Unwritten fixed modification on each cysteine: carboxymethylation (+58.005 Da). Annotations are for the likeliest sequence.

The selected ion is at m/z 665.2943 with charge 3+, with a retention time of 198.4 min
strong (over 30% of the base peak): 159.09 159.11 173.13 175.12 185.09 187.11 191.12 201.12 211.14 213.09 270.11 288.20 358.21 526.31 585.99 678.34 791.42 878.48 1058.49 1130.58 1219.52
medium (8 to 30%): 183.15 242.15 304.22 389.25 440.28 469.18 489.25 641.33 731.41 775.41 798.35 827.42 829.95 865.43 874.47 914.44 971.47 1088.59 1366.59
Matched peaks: y1+ 175.12, y4+ 526.31, a2+ 159.11, y2+ 288.20, y10+ 1219.52, y9+ 1058.49, immonium W 159.09, PDG internal 270.11, b2+ 187.11, y8+ 971.47, y11+ 1366.59, y6+ 827.42, y5+ 641.33, y3+ 389.25, y14++ 798.35, y7+ 914.44
Peptide call: VSPDGTAFCSGSWDHTLR
Probability: 0.99
Mass error: -1.3 ppm | Share of listed intensity explained: 38% | Measured neutral mass: 1992.861 Da

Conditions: The study's record names Callithrix jacchus and Mus musculus. Postsynaptic density purified by differential and sucrose gradient centrifugation; reduction, carboxymethylation, desalting, trypsin digestion; nano-LC C18 250 min gradient on Q Exactive HF-X, positive mode, top-10 data-dependent acquisition, label-free quantification. Sample conditions: health: normal; time: adult; extract: postsynaptic density fraction. Cleavage enzyme: trypsin. Tandem mass spectra were obtained on Q Exactive HF-X by means of HCD fragmentation.